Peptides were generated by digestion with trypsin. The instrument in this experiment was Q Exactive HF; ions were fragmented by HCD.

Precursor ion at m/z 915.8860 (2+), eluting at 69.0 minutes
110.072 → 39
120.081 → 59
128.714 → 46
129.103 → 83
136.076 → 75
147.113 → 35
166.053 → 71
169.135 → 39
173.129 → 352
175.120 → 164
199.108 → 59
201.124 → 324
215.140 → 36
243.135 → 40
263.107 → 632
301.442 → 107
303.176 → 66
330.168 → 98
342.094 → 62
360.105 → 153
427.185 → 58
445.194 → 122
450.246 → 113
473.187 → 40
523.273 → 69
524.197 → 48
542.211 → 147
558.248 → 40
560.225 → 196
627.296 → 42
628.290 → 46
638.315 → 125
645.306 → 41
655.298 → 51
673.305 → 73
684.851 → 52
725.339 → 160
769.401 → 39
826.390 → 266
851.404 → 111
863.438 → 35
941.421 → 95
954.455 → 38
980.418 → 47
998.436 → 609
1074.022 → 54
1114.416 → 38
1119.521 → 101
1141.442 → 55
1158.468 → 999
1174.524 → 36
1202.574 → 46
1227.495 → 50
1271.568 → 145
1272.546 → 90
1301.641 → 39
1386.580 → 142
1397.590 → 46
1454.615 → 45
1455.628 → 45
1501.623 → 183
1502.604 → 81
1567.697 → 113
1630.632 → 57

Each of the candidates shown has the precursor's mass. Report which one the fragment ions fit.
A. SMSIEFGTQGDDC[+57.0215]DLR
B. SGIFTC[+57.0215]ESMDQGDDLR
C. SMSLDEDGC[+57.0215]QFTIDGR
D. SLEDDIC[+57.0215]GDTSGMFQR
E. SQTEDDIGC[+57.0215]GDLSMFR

Choice D, SLEDDIC[+57.0215]GDTSGMFQR. Count the b and y ions that match: 1 for A, 1 for B, 1 for C, 18 for D and 1 for E.

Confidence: 0.99
Marked peaks: 120.081 is immonium F; 173.129 is a2; 175.120 is y1; 201.124 is b2; 215.140 is internal LE-CO; 243.135 is internal LE; 303.176 is y2; 330.168 is b3; 342.094 is internal EDD-H2O; 360.105 is internal EDD; 427.185 is b4-H2O; 445.194 is b4; 450.246 is y3; 473.187 is internal LEDD; 542.211 is b5-H2O; 560.225 is b5; 638.315 is y5; 655.298 is b6-H2O; 673.305 is b6; 725.339 is y6; 826.390 is y7; 941.421 is y8; 980.418 is y9-H2O; 998.436 is y9; 1141.442 is y10-NH3; 1158.468 is y10; 1271.568 is y11; 1386.580 is y12; 1501.623 is y13; 1630.632 is y14